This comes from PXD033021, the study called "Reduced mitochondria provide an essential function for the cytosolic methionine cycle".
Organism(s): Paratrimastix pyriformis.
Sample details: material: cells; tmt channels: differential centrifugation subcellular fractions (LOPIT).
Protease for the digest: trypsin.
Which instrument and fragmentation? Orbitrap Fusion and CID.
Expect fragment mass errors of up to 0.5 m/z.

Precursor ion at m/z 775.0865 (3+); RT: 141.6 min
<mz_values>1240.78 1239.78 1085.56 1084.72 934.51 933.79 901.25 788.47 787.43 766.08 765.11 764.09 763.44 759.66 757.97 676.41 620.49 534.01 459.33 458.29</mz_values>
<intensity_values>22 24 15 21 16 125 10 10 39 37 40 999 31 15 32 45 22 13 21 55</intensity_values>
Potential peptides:
1. [+229.1629]-GGQMLAPSIPEGALSNIPWR [possible, 60%]
Identified fragments:
y3: 458.29
y11: 1239.78
y11^2+: 620.49
b6: 787.43
b9: 1084.72
b17^2+: 933.79
y3 isotope: 459.33
b6 isotope: 788.47
b9 isotope: 1085.56
y11 isotope: 1240.78